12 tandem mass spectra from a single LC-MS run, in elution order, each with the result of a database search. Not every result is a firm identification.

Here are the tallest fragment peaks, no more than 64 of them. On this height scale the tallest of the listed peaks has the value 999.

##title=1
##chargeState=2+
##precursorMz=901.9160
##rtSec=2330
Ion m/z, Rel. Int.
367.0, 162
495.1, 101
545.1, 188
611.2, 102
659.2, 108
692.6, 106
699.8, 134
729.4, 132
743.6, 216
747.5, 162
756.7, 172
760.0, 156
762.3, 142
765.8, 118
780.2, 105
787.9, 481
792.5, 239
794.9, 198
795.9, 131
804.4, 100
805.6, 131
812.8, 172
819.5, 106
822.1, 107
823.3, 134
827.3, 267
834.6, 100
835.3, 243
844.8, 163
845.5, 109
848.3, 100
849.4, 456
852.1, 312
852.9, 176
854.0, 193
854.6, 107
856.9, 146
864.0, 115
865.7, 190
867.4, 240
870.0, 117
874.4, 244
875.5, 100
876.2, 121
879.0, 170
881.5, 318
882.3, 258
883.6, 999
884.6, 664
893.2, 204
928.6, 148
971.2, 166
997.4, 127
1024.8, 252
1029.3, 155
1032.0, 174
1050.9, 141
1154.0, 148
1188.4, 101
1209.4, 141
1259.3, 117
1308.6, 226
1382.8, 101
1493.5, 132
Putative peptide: SGREDASANTGYVQGYK
Estimated probability: 90%
Cleavages seen: 5 of 16
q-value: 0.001
Residues whose order the peaks leave open: S1-D5, A6-Y12, Y16-K17
Annotation: y3+ +GYK at 367.0; y4+ +Q at 495.1; b5+ at 545.1; b12+ at 1209.4; b13+ +V at 1308.6; b15+ +QG at 1493.5; y16-H2O++ at 849.4; y9+ or b11-NH3+ at 1029.3; prec-H2O++ at 893.2

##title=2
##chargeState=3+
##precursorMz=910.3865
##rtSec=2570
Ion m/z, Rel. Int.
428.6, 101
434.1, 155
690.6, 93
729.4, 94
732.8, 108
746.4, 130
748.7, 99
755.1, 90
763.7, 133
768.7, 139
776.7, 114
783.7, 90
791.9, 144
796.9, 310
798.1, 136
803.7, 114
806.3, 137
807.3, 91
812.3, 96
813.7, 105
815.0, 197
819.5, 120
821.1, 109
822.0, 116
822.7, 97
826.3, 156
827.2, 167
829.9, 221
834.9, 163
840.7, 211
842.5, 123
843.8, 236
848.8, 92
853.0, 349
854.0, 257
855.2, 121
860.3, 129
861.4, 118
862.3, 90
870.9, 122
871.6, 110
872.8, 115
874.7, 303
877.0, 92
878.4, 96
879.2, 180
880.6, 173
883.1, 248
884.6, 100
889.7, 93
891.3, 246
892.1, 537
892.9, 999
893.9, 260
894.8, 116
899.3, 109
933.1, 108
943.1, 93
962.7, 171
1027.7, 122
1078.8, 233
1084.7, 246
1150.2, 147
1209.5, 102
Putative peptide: SPQHKIDNDDDDETWQQDQQMR
Estimated probability: 90%
Cleavages seen: 3 of 21
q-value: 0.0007
Residues whose order the peaks leave open: S1-D11, D12-D18, Q20-R22
Annotation: y3+ +QMR at 434.1; y11++ at 732.8; b18++ at 1084.7; b14-H2O++ at 796.9; y15++ or b16++ at 962.7

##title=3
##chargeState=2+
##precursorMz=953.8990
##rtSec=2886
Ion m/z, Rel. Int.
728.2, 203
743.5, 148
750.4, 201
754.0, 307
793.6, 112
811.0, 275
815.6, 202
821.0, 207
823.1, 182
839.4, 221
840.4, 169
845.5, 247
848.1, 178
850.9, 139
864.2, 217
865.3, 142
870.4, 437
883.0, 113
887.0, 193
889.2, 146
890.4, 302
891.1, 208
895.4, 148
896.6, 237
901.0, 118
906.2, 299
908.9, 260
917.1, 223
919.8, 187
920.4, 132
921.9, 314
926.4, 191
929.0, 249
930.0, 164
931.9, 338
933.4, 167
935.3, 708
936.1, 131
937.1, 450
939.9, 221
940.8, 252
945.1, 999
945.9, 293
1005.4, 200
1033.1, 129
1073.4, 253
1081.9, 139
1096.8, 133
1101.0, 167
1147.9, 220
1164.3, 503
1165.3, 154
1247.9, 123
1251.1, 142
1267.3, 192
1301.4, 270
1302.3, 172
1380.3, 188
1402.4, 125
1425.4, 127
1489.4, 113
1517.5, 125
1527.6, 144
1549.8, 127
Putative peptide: NYINTHYYEEC(+57.02)GESK
Estimated probability: 90%
Cleavages seen: 4 of 14
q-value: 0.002
Residues whose order the peaks leave open: N1-N4, Y8-K15
Annotation: y9+ at 1164.3; y10+ +H at 1301.4; y11+ +T at 1402.4; b7+ at 906.2; prec-H2O++ at 945.1; y9+ 13C at 1165.3; y10+ 13C at 1302.3

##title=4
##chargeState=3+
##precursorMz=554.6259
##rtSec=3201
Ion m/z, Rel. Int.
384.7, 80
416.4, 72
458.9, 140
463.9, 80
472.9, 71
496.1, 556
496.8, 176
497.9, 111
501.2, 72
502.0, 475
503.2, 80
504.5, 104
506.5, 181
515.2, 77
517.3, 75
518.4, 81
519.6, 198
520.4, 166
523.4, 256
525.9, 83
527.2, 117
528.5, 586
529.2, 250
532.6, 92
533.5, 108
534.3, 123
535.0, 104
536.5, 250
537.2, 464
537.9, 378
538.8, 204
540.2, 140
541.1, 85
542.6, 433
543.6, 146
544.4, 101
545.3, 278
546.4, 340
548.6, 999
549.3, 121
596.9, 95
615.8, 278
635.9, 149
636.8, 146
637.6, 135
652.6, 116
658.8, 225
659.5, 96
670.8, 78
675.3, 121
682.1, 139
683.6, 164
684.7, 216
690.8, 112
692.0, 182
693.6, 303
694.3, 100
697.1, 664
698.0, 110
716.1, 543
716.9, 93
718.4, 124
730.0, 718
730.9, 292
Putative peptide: TGHALLHTLYGYSTK
Estimated probability: 85%
Cleavages seen: 2 of 14
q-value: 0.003
Residues whose order the peaks leave open: T1-G2, H3-L9, Y10-K15
Annotation: y6+ at 718.4; y13+++ at 502.0; b9++ at 472.9; prec-H2O+++ at 548.6

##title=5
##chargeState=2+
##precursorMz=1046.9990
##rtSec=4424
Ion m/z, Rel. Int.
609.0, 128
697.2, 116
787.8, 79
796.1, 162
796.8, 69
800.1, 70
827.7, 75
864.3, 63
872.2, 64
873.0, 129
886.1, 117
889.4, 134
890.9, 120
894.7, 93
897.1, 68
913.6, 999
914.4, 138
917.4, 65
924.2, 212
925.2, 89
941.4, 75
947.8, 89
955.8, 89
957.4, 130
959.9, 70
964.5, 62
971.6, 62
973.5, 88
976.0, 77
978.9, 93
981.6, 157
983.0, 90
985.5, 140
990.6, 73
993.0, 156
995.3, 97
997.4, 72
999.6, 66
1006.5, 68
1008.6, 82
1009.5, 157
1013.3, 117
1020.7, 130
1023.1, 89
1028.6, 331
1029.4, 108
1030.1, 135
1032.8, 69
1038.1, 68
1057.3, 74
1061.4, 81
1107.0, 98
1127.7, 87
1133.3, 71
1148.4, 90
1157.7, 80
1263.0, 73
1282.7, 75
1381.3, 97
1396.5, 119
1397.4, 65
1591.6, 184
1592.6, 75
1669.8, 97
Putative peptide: SLISTPC(+57.02)WSHGGIC(+57.02)INYK
Estimated probability: 90%
Cleavages seen: 6 of 17
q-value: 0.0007
Residues whose order the peaks leave open: S1-T5, P6-W8, G11-I13, C14-I15, N16-K18
Annotation: y5+ at 697.2; y8+ +GGI at 924.2; y9+ +H at 1061.4; y10+ +S at 1148.4; y13+ +PC(+57.02)W at 1591.6; b13+ at 1396.5; b15+ +C(+57.02)I at 1669.8; a8+ at 917.4; prec-H2O++ at 1038.1; y8+ 13C at 925.2; b13+ 13C at 1397.4; y13+ 13C at 1592.6

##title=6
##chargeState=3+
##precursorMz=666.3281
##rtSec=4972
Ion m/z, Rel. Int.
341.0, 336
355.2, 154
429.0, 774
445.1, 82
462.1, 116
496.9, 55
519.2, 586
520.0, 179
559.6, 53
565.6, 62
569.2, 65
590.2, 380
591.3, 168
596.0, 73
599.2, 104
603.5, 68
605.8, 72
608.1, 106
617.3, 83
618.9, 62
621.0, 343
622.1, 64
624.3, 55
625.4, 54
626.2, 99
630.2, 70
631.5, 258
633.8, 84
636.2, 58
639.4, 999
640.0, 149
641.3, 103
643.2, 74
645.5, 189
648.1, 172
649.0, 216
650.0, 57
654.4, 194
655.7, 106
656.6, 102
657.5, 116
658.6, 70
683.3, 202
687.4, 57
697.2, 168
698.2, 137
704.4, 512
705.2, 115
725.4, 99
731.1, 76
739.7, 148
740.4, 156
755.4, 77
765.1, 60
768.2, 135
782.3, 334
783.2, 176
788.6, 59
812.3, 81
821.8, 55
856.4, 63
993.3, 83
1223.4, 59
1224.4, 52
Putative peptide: QWGPDVVPLSSGLAAGDDGR
Estimated probability: 90%
Cleavages seen: 8 of 19
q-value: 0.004
Residues whose order the peaks leave open: Q1-P4, D5-V6, L9-G12, L13-A14, D17-R20
Annotation: y4+ at 462.1; y5+ +G at 519.2; y6+ +A at 590.2; y12++ at 559.6; y16++ at 765.1; b6+ at 683.3; b7+ +V at 782.3; b12+ at 1223.4; b14++ +LA at 704.4; b15++ +A at 739.7; b16++ +G at 768.2; y4-NH3+ at 445.1; y7-H2O+ at 643.2; y14-H2O++ at 649.0; b3-NH3+ at 355.2; b12-H2O++ at 603.5; b15-H2O++ at 731.1; y5+ 13C at 520.0; y6+ 13C at 591.3; b7+ 13C at 783.2; b12+ 13C at 1224.4

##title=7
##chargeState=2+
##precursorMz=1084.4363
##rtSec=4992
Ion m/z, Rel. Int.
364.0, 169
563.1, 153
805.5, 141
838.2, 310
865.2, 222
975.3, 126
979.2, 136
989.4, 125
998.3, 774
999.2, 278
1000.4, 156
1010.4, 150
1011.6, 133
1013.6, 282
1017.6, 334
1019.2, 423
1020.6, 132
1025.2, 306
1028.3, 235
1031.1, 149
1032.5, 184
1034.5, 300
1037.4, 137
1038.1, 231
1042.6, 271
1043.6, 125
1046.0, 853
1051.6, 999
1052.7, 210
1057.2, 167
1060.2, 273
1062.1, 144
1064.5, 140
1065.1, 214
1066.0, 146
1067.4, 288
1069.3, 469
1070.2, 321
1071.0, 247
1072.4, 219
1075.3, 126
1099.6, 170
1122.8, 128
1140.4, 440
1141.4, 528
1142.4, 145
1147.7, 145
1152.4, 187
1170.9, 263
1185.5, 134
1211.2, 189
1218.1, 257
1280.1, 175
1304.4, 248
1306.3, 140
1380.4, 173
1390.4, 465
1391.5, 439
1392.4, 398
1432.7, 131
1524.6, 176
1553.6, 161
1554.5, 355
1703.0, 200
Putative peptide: GC(+57.02)SYFYSYAAC(+57.02)C(+57.02)DFLQR
Estimated probability: 99%
Cleavages seen: 8 of 16
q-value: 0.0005
Residues whose order the peaks leave open: G1-F5, C12-D13, F14-R17
Annotation: y4+ at 563.1; y6+ +C(+57.02)D at 838.2; y7+ +C(+57.02) at 998.3; y8+ +A at 1069.3; y9+ +A at 1140.4; y11+ +SY at 1390.4; y12+ +Y at 1553.6; b7+ at 865.2; b8+ +Y at 1028.3; b8-H2O+ at 1010.4; b10-H2O+ at 1152.4; prec-H2O++ at 1075.3; y7+ 13C at 999.2; y8+ 13C at 1070.2; y11+ 13C at 1391.5

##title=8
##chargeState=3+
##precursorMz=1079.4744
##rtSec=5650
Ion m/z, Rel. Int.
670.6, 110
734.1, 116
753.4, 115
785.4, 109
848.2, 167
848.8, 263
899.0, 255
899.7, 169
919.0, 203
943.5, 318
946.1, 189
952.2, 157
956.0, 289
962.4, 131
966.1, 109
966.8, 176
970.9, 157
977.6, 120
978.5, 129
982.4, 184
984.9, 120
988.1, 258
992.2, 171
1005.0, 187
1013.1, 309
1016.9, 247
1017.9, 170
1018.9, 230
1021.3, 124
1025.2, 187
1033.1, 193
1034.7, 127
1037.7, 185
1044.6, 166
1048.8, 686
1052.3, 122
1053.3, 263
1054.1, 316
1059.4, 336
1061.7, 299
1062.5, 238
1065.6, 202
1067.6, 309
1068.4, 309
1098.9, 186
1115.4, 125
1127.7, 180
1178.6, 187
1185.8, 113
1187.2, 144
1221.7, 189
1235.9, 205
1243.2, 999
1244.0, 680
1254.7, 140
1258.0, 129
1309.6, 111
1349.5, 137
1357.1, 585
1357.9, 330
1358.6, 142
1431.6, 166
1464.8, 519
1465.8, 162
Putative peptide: STSTFDINQFADLTPEEFDTM(+15.99)NGFKPHM
Estimated probability: 45%
Alternative assignments: STSTFDINQFADLTPEEFDTMNGFKPHM(+15.99) [45%]
The site of the modification is ambiguous.
Annotation (best match): y8+ at 977.6; y15++ at 899.0; y17++ +DL at 1013.1; y18++ +A at 1048.8; y21++ +NQF at 1243.2; y23++ +DI at 1357.1; b12-H2O+ at 1309.6

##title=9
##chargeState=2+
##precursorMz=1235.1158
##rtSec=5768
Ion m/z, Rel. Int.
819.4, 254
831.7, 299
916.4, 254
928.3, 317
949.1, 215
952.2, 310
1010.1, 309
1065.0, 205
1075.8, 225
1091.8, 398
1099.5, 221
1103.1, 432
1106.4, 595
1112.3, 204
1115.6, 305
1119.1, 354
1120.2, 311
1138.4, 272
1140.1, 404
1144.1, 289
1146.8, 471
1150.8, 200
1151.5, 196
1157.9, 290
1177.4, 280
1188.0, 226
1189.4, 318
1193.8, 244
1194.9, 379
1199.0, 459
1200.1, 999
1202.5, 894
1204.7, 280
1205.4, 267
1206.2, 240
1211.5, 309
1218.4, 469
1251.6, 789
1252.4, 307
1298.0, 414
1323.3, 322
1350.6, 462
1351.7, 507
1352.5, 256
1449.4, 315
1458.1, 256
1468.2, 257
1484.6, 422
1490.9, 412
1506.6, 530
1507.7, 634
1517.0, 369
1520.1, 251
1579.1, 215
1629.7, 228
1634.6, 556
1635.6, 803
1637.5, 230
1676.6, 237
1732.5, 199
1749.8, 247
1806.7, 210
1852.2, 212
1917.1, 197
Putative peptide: ANDSNYGLGAGVVTNDVTTALAFAK
Estimated probability: 90%
Cleavages seen: 5 of 24
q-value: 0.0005
Residues whose order the peaks leave open: A1-L8, G9-A10, T14-K25
Annotation: y12+ at 1251.6; y13+ +V at 1350.6; y14+ +V at 1449.4; y15+ +G at 1506.6; y17+ +GA at 1634.6; b13+ at 1218.4; b17-H2O+ at 1629.7; y12+ 13C at 1252.4

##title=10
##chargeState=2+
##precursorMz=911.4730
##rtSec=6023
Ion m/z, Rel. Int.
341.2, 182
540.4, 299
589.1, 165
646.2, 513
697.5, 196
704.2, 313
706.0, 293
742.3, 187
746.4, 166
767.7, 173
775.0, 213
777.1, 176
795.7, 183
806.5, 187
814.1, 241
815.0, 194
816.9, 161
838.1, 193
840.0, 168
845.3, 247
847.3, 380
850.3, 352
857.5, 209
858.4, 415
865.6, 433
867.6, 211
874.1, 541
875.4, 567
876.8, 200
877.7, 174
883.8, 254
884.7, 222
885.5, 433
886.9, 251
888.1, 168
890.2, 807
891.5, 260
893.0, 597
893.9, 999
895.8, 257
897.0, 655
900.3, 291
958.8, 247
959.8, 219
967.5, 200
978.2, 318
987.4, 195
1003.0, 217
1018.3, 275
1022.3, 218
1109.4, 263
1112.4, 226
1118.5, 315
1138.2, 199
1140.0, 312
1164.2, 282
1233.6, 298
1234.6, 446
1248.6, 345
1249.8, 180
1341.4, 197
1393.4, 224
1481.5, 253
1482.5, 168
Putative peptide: SPYLQDMIAVLYSPPK
Estimated probability: 90%
Cleavages seen: 5 of 15
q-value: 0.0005
Residues whose order the peaks leave open: S1-Q5, A9-S13, P14-K16
Annotation: y3+ +PPK at 341.2; y8+ at 874.1; y9+ +I at 987.4; y10+ +M at 1118.5; y11+ +D at 1233.6; b5+ at 589.1; b13+ at 1481.5; y6+ or b6+ at 704.2; b13+ 13C at 1482.5

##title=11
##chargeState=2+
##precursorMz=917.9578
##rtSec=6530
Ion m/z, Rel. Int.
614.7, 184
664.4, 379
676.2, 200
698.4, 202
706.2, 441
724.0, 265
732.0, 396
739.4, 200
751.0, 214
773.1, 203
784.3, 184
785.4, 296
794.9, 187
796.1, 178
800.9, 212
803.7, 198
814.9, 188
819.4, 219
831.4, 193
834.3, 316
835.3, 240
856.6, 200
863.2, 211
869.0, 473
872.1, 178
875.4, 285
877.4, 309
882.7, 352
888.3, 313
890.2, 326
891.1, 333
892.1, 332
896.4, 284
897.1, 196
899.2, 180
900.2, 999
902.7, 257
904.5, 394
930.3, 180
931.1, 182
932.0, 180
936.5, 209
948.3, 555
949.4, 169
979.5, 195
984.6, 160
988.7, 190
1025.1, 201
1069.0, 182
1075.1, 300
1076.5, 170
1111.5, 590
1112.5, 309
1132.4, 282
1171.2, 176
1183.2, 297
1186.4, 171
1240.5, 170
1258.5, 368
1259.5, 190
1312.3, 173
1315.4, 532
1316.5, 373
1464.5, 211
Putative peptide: SEGVFGFYNGLSAALFR
Estimated probability: 90%
Cleavages seen: 7 of 16
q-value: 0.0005
Residues whose order the peaks leave open: S1-V4, G10-L11, S12-R17
Annotation: y6+ at 664.4; y8+ +GL at 834.3; y9+ +N at 948.3; y10+ +Y at 1111.5; y11+ +F at 1258.5; y12+ +G at 1315.4; y13++ +F at 732.0; b11+ at 1171.2; b7-H2O+ at 706.2; b12-H2O+ or y11-H2O+ at 1240.5; y9+ 13C at 949.4; y10+ 13C at 1112.5; y11+ 13C at 1259.5; y12+ 13C at 1316.5

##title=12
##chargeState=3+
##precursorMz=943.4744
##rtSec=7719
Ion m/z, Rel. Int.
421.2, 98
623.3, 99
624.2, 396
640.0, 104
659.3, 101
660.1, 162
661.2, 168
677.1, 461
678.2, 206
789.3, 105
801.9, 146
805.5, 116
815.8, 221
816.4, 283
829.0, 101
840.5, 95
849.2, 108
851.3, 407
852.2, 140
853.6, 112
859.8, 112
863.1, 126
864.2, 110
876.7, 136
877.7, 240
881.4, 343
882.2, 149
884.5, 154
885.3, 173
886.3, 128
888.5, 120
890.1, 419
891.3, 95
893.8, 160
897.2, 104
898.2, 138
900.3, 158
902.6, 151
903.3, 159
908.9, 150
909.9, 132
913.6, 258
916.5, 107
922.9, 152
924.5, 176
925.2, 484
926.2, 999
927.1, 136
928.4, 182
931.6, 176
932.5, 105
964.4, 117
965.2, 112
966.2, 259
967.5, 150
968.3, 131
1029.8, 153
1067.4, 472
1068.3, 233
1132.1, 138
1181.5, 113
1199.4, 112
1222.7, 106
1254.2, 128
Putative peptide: LSALGESIITEFQQLMTDPDAFVFR
Estimated probability: 90%
Cleavages seen: 8 of 24
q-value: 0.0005
Residues whose order the peaks leave open: L1-L4, G5-I9, T10-L15, P19-F22, F24-R25
Annotation: y3+ +VFR at 421.2; y7+ at 851.3; y8+ +D at 966.2; y9+ +T at 1067.4; y21++ at 1222.7; b9+ at 884.5; b15++ at 815.8; b16++ +M at 881.4; b23++ at 1254.2; b10-H2O+ at 967.5; b17-H2O++ or y15++ at 922.9; y7+ 13C at 852.2; y9+ 13C at 1068.3

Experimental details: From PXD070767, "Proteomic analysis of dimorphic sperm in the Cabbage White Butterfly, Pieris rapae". The origin of the sample is Pieris rapae rapae. The study characterizes the sperm proteome of the Cabbage White butterfly, comparing fertilizing eupyrene sperm with anucleate apyrene sperm. Sperm morphs were separated by panning from wild-caught adult males, pooled three males per biological replicate (six per morph), and analyzed label-free with technical replicates. Conditions of this sample: health: wild-caught adult male. Protein digestion was performed with trypsin. Measured on Orbitrap Fusion Lumos (CID). MS2 resolution: low (0.5 m/z tolerance).